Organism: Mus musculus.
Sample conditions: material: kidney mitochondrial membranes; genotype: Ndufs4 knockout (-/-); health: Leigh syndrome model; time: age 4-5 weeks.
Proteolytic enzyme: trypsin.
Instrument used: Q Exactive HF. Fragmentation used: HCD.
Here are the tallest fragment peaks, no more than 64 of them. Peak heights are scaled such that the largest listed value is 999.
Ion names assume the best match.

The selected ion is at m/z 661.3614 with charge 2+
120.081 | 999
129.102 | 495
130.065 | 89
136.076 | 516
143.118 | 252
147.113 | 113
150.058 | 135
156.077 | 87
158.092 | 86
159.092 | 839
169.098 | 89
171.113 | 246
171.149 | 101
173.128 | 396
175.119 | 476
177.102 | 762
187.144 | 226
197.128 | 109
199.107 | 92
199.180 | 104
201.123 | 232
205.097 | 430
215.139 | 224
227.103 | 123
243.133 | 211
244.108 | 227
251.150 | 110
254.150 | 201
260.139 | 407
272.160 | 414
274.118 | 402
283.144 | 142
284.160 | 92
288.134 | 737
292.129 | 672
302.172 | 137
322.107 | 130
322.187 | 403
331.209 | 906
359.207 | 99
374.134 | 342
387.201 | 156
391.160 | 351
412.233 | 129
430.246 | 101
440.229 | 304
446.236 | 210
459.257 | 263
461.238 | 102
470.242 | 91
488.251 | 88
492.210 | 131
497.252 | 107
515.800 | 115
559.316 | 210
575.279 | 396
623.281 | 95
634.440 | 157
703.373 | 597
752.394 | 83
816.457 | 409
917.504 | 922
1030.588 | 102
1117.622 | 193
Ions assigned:
Imm-F	120.081
y1-NH3	158.092
SI-CO internal	173.128
y1	175.119
a2	177.102
IT-CO internal	187.144
IT-H2O internal	197.128
SI internal	201.123
b2	205.097
IT internal	215.139
b3-H2O	274.118
SIT-H2O internal	284.160
b3	292.129
SIT internal	302.172
y3	331.209
b4-H2O	387.201
y4	446.236
y8^2	459.257
b5-H2O	488.251
y9^2	515.800
y10^2	559.316
y5	575.279
y6	703.373
y7	816.457
y8	917.504
y9	1030.588
y10	1117.622
Candidates:
* GFSITLKEDGVR (confidence 0.99)
Mods: none
Chemical formula: C58H96N16O19
Calculated monoisotopic mass: 1320.7038 Da
Intensity explained: 54%
Protein: Solute carrier family 25 member 3 (Slc25a3, Q8VEM8)
Species: Mus musculus
Neutral mass: 1320.708 Da
Order not shown by the fragments: G1-F2, G10-V11